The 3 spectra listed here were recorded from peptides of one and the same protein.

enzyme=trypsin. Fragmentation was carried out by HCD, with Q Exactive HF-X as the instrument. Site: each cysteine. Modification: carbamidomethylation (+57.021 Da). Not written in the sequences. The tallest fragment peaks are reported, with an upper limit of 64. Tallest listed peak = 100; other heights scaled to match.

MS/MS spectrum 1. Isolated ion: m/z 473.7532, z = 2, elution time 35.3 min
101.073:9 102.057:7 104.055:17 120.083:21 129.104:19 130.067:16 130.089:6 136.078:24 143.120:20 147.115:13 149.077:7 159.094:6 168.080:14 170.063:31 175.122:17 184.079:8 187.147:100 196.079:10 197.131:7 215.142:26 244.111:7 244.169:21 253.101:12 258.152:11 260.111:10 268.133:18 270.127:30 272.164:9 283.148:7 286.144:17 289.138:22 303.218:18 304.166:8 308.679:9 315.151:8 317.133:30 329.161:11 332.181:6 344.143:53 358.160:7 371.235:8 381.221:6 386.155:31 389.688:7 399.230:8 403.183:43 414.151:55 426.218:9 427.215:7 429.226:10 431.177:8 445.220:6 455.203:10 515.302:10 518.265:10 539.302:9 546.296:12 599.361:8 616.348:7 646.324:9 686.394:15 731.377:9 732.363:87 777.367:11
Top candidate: TLGELEER - 0.95
Assigned peaks:
101.073 9 unassigned
102.057 7 Imm-E
104.055 17 unassigned
120.083 21 unassigned
129.104 19 unassigned
130.067 16 unassigned
130.089 6 unassigned
136.078 24 unassigned
143.120 20 unassigned
147.115 13 unassigned
149.077 7 unassigned
159.094 6 unassigned
168.080 14 unassigned
170.063 31 unassigned
175.122 17 y1+
184.079 8 unassigned
187.147 100 a2+
196.079 10 unassigned
197.131 7 b2-H2O+
215.142 26 b2+
244.111 7 unassigned
244.169 21 a3+
253.101 12 unassigned
258.152 11 unassigned
260.111 10 unassigned
268.133 18 unassigned
270.127 30 unassigned
272.164 9 b3+
283.148 7 unassigned
286.144 17 unassigned
289.138 22 unassigned
303.218 18 unassigned
304.166 8 y2+
308.679 9 unassigned
315.151 8 unassigned
317.133 30 unassigned
329.161 11 unassigned
332.181 6 unassigned
344.143 53 unassigned
358.160 7 unassigned
371.235 8 unassigned
381.221 6 unassigned
386.155 31 unassigned
389.688 7 unassigned
399.230 8 unassigned
403.183 43 unassigned
414.151 55 unassigned
426.218 9 unassigned
427.215 7 unassigned
429.226 10 unassigned
431.177 8 unassigned
445.220 6 unassigned
455.203 10 unassigned
515.302 10 unassigned
518.265 10 unassigned
539.302 9 unassigned
546.296 12 y4+
599.361 8 unassigned
616.348 7 unassigned
646.324 9 unassigned
686.394 15 unassigned
731.377 9 unassigned
732.363 87 y6+
777.367 11 unassigned

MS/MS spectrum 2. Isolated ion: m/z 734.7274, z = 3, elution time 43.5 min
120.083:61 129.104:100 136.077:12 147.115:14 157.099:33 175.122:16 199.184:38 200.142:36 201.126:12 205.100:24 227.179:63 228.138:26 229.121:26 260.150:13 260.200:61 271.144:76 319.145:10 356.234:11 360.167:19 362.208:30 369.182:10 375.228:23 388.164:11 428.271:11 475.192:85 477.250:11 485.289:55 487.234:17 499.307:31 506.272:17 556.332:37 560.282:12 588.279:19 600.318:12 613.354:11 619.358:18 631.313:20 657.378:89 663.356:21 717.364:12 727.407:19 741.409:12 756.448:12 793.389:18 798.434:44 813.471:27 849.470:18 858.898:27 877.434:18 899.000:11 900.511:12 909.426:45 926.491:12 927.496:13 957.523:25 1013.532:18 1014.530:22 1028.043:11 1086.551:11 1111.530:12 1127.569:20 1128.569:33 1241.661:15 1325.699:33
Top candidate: FGGGSVLMKPAAEGSGVTAGGPVR - 0.99
Assigned peaks:
120.083 61 Imm-F
129.104 100 unassigned
136.077 12 unassigned
147.115 14 unassigned
157.099 33 unassigned
175.122 16 y1+
199.184 38 unassigned
200.142 36 unassigned
201.126 12 unassigned
205.100 24 b2+
227.179 63 unassigned
228.138 26 unassigned
229.121 26 unassigned
260.150 13 unassigned
260.200 61 unassigned
271.144 76 unassigned
319.145 10 b4+
356.234 11 unassigned
360.167 19 unassigned
362.208 30 unassigned
369.182 10 internal-PAAE
375.228 23 unassigned
388.164 11 b5-H2O+
428.271 11 y4+
475.192 85 unassigned
477.250 11 unassigned
485.289 55 y5+
487.234 17 b6-H2O+
499.307 31 unassigned
506.272 17 unassigned
556.332 37 y6+
560.282 12 unassigned
588.279 19 unassigned
600.318 12 b7-H2O+
613.354 11 unassigned
619.358 18 unassigned
631.313 20 unassigned
657.378 89 y7+
663.356 21 y15++
717.364 12 unassigned
727.407 19 y16++
741.409 12 unassigned
756.448 12 y8+
793.389 18 unassigned
798.434 44 unassigned
813.471 27 y9+
849.470 18 y18++
858.898 27 unassigned
877.434 18 unassigned
899.000 11 y19++
900.511 12 y10+
909.426 45 unassigned
926.491 12 unassigned
927.496 13 unassigned
957.523 25 y11+
1013.532 18 unassigned
1014.530 22 b23++
1028.043 11 y23++
1086.551 11 unassigned
1111.530 12 unassigned
1127.569 20 unassigned
1128.569 33 unassigned
1241.661 15 unassigned
1325.699 33 y15+

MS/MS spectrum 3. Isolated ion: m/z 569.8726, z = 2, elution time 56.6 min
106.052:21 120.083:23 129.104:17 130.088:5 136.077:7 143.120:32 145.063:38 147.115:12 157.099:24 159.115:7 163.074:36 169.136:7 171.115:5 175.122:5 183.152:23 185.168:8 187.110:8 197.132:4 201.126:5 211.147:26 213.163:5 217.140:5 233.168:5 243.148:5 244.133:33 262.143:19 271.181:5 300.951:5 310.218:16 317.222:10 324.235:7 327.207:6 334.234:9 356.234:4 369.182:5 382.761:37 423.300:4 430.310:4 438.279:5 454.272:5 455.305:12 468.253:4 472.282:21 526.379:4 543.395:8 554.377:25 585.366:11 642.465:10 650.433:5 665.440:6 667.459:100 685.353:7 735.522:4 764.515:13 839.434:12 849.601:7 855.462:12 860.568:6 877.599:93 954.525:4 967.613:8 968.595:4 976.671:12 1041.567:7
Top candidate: KNLVVLPIVGS - 0.99
Assigned peaks:
106.052 21 y1+
120.083 23 unassigned
129.104 17 internal-VG-CO
130.088 5 unassigned
136.077 7 unassigned
143.120 32 unassigned
145.063 38 y2-H2O+
147.115 12 unassigned
157.099 24 internal-VG
159.115 7 unassigned
163.074 36 y2+
169.136 7 unassigned
171.115 5 unassigned
175.122 5 unassigned
183.152 23 internal-LP-CO
185.168 8 internal-LV-CO
187.110 8 unassigned
197.132 4 unassigned
201.126 5 unassigned
211.147 26 internal-LP
213.163 5 internal-LV
217.140 5 unassigned
233.168 5 unassigned
243.148 5 b2+
244.133 33 y3-H2O+
262.143 19 y3+
271.181 5 unassigned
300.951 5 unassigned
310.218 16 internal-VLP
317.222 10 unassigned
324.235 7 internal-LPI
327.207 6 internal-NLV
334.234 9 b6++
356.234 4 b3+
369.182 5 unassigned
382.761 37 b7++
423.300 4 internal-VLPI
430.310 4 unassigned
438.279 5 b4-NH3+
454.272 5 y5-H2O+
455.305 12 b4+
468.253 4 unassigned
472.282 21 y5+
526.379 4 a5+
543.395 8 unassigned
554.377 25 b5+
585.366 11 y6+
642.465 10 unassigned
650.433 5 b6-NH3+
665.440 6 unassigned
667.459 100 b6+
685.353 7 unassigned
735.522 4 unassigned
764.515 13 b7+
839.434 12 unassigned
849.601 7 a8+
855.462 12 unassigned
860.568 6 b8-NH3+
877.599 93 b8+
954.525 4 unassigned
967.613 8 unassigned
968.595 4 unassigned
976.671 12 b9+
1041.567 7 unassigned

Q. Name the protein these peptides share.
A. Small ribosomal subunit protein uS5 (rpsE, A0A1D2L5F4, Brochothrix thermosphacta).

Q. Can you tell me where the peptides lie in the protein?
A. TLGELEER (8-15), KNLVVLPIVGS (70-80), FGGGSVLMKPAAEGSGVTAGGPVR (90-113).

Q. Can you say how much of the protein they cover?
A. Of 167 residues, they cover 43 (26%).